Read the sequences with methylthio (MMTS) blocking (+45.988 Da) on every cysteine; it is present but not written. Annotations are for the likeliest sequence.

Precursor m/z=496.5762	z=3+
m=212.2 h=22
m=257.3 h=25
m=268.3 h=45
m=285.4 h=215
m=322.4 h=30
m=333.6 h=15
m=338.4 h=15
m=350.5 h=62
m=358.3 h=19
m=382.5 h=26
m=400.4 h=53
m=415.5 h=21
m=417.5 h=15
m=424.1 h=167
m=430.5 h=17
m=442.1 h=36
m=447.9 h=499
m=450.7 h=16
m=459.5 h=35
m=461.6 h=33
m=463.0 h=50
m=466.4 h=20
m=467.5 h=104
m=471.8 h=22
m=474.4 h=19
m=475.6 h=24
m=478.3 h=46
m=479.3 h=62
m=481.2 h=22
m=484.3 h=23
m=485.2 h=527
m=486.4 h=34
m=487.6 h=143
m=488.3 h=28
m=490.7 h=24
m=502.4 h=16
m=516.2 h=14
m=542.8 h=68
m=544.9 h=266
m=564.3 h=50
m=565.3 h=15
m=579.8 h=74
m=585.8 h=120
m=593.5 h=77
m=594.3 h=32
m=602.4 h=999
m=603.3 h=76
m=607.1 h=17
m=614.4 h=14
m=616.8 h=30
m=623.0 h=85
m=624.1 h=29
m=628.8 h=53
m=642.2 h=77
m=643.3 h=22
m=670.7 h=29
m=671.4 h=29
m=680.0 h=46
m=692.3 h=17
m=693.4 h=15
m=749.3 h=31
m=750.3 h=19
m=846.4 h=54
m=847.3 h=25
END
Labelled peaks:
  424.1 y7^2+
  447.9 y12^3+
  544.9 y10^2+
  564.3 y4
  565.3 y4 M+1
  602.4 y11^2+
  642.2 b6
  643.3 b6 M+1
  749.3 y6
  750.3 y6 M+1
  846.4 y7
  847.3 y7 M+1
ID: FHDGNAPGQFNKR, firm, 99%
Modifications: none | Theoretical neutral mass: 1486.7066 Da | Share of listed intensity explained: 45% | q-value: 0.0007 | Source protein: K Homology domain-containing protein (BEMITA_LOCUS12439, A0A9P0AMS1) | Location: 4-16 | Species: Bemisia tabaci | Neutral mass: 1486.707 Da

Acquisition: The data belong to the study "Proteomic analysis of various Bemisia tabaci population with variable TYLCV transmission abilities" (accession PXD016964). The sample was prepared from Bemisia tabaci. Sample conditions: material: whole adult insects; medium: cotton seedlings. Protease used: trypsin. Recorded on LTQ Orbitrap Velos. Fragment m/z values are accurate only to about 0.5.